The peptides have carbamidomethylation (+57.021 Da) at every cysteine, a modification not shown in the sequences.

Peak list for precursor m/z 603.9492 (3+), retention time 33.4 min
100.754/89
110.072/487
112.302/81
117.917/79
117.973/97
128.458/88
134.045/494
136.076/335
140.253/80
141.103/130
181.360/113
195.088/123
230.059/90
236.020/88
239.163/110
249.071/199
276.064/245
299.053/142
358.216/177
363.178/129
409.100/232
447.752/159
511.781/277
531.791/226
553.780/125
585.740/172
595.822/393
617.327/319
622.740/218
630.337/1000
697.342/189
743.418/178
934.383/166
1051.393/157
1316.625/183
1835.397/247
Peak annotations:
- 134.045: y1
- 249.071: y2
- 409.100: y3
- 363.178: b4
- 630.337: b7
- 743.418: b8
- 531.791: b10++
- 595.822: b11++
- 141.103: a2
- 195.088: HG internal
- 276.064: CD internal
- 110.072: immonium H
- 136.076: immonium Y
Interpretation: APHGPGLIYRQPNCDD (near certain)
Modifications: only the fixed ones
Chemical formula: C77H116N24O25S
Calculated monoisotopic mass: 1808.8264 Da
Precursor error: -0.4 ppm
Explained intensity: 55%
Cleavages seen: 8 of 15
Species: Homo sapiens

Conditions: The sample derives from Homo sapiens. The study asks how gastric surgery changes the plasma gut hormone response to an oral glucose tolerance test. Plasma from gastrectomised and control individuals was profiled by peptidomics to monitor insulin and incretin peptides together. Sample details: material: blood plasma; extract: acetonitrile precipitation and HLB solid-phase extraction (peptides). No enzymatic digestion preceded the measurement of these peptides. The mass spectrometer was Q Exactive.